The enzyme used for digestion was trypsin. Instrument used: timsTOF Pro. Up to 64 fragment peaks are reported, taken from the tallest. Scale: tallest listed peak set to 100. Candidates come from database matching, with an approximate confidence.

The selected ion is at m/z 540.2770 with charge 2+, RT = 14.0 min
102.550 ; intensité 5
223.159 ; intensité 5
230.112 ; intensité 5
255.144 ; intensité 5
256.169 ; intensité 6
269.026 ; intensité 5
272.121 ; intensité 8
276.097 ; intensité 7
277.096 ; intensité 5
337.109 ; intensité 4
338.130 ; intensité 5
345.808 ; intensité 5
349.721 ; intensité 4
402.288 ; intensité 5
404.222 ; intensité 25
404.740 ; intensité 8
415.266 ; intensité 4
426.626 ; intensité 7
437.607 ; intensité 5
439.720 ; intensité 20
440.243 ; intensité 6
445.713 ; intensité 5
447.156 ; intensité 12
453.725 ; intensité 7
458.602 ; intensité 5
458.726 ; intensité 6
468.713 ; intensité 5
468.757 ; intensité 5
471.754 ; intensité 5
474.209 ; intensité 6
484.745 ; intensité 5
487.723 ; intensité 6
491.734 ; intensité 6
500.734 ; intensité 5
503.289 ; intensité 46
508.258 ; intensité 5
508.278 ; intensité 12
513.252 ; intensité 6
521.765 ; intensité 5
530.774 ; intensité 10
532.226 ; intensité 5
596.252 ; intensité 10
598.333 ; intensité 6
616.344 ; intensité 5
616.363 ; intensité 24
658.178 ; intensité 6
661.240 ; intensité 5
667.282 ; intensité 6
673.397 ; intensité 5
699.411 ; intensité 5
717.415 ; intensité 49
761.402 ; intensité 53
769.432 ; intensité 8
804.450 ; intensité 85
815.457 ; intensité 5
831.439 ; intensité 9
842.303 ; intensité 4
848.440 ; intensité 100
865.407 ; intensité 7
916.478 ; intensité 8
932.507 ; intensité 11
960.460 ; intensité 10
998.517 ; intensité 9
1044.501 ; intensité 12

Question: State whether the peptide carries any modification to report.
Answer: Yes. To report: oxidation on M1.

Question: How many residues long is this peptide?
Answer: Its length is 10 residues.

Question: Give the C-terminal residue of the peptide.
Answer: The residue is arginine (R).

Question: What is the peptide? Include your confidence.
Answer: {"M[+15.9949]QSTLVSAAR": "secure"}

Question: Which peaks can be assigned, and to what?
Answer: 230.112 [int. SAA], 276.097 [b2+], 404.222 [y4+], 503.289 [y5+], 508.278 [p-CH4SO++], 699.411 [y7-H2O+], 717.415 [y7+], 804.450 [y8+], 932.507 [y9+]

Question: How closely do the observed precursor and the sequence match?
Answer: -4.3 ppm, based on a calculated m/z of 540.2793.

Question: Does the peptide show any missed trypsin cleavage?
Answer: No missed cleavages.

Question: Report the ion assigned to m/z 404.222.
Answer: The peak at m/z 404.222 is assigned to y4+, which represents the last 4 residues (SAAR), charge 1+.

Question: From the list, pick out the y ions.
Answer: y4, y5, y7, y8 and y9.